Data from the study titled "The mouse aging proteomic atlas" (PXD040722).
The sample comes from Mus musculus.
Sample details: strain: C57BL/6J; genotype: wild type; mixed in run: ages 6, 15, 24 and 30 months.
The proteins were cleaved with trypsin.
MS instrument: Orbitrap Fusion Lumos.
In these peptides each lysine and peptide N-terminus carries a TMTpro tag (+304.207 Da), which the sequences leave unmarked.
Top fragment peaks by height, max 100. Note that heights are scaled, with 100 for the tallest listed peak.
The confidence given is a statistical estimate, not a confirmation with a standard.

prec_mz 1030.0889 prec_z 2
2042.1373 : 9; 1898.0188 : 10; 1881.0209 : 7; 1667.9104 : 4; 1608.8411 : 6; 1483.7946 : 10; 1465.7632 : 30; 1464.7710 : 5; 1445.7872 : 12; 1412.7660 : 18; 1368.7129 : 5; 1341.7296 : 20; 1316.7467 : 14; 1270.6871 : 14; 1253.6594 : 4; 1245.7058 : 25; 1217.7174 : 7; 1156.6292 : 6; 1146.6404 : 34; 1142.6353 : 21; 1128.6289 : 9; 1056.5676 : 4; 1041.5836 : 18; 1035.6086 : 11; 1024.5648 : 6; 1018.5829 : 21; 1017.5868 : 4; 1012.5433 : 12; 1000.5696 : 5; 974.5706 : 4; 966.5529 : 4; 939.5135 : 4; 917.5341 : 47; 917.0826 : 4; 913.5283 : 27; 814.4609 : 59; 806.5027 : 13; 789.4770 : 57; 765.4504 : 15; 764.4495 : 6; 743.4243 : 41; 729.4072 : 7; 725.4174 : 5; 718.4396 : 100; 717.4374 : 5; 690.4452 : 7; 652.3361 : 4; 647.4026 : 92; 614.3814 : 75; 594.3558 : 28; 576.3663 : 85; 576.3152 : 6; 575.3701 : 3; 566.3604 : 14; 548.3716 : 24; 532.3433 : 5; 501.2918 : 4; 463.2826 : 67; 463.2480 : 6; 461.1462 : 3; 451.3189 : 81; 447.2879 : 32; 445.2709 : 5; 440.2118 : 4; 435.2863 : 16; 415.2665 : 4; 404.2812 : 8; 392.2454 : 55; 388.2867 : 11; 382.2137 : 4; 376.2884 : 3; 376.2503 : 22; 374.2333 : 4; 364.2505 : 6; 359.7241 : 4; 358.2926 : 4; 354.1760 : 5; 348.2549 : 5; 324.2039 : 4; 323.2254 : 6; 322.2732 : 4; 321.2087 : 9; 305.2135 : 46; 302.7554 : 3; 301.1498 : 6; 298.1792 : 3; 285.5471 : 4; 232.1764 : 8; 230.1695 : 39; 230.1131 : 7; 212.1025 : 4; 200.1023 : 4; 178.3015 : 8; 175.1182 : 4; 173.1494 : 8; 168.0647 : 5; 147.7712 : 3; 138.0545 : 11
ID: SALAAAQTQVAEYK
P(correct): 0.99
Formula: C79[13C]14H153N19[15N]4O28
Monoisotopic mass: 2058.1607 Da
Error: +1.3 ppm
Intensity explained: 71%
Cleavages seen: 13 of 13
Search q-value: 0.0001
Protein: Golgi integral membrane protein 4 (Golim4, D3YVW2)
Residues the ladder does not order: none
Fragment annotation: 451.3189 (y1), 614.3814 (y2), 743.4243 (y3), 814.4609 (y4), 913.5283 (y5), 1041.5836 (y6), 1142.6353 (y7), 1270.6871 (y8), 1341.7296 (y9), 1412.7660 (y10), 1483.7946 (y11), 1667.9104 (y13), 392.2454 (b1), 463.2826 (b2), 576.3663 (b3), 647.4026 (b4), 718.4396 (b5), 789.4770 (b6), 917.5341 (b7), 1018.5829 (b8), 1146.6404 (b9), 1245.7058 (b10), 1316.7467 (b11), 1445.7872 (b12), 1608.8411 (b13), 725.4174 (y3-18), 1024.5648 (y6-17), 1253.6594 (y8-17), 445.2709 (b2-18), 1000.5696 (b8-18), 1128.6289 (b9-18), 364.2505 (a1), 435.2863 (a2), 548.3716 (a3), 690.4452 (a5), 1217.7174 (a10), 200.1023 (AQ internal), 212.1025 (QT-18 internal), 230.1131 (QT internal), 301.1498 (AQT internal), 305.2135 (tag ion)